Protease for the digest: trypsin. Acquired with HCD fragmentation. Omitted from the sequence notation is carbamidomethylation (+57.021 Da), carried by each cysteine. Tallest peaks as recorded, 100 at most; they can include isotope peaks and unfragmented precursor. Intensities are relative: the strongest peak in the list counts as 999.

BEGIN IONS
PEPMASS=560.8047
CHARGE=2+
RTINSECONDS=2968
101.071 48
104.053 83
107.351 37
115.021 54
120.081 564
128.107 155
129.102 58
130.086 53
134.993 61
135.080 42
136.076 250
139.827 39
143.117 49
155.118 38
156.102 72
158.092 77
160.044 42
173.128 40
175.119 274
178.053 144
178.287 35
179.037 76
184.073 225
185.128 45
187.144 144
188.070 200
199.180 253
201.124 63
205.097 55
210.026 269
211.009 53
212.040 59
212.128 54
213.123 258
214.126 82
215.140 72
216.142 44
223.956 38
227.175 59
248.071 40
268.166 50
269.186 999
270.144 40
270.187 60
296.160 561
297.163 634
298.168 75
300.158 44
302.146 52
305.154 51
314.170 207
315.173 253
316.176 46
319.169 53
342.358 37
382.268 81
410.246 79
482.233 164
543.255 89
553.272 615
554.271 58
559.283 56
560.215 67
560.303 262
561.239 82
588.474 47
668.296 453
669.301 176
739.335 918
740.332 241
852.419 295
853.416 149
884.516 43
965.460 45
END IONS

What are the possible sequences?
[+42.0106]-LLLADAYSGR
Confidence: high, 99%

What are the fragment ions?
ion	m/z
y1	175.12
y3	319.17
y4	482.23
y5	553.27
y6	668.30
y7	739.34
y8	852.42
b1	156.10
b2	269.19
b3	382.27
y1-NH3	158.09
y3-NH3	302.15
a1	128.11
int LA	185.13
int LL-CO	199.18
int LL	227.18
imm(Y)	136.08
b2 13C	270.19
y5 13C	554.27
y6 13C	669.30
y7 13C	740.33
y8 13C	853.42

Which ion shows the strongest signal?
m/z 269.186 is b2: the first 2 residues (LL), charge 1+.

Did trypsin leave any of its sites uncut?
No missed cleavages.

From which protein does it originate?
Kelch repeat and BTB domain-containing protein 11 (KBTBD11, O94819), residues 186 to 195.

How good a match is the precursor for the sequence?
Calculated m/z 560.8035 implies an error of +2.2 ppm.